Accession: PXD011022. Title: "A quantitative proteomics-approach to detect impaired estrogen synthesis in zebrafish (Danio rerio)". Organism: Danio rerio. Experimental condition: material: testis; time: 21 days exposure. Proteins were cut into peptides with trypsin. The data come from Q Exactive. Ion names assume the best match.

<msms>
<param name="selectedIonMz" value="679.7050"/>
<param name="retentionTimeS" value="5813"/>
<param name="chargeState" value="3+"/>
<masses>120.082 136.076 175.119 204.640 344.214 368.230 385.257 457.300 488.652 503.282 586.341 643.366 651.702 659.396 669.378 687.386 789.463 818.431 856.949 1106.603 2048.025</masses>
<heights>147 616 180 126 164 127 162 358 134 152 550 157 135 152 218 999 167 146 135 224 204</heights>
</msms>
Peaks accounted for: 175.119 y1 +R | 385.257 y3 +PL | 789.463 y7 | 1106.603 y10 +PGY | 344.214 b1 +[TMT6plex]-N | 457.300 b2 +L | 586.341 b3 +E | 687.386 b4 +T | 818.431 b5 +M | 368.230 y3-NH3 | 669.378 b4-H2O | 659.396 a4 | 120.082 immonium F | 136.076 immonium Y
Top candidate: [TMT6plex]-NLETMIPGYTGFVPLR
Probability: 0.99
Elemental formula: C91[13C]4H150N21[15N]O25S
Precursor error: -1.8 ppm
Intensity explained: 80%
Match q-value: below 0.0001
Observed mass: 2036.093 Da
Order not shown by the fragments: P7-Y9, T10-V13, P14-L15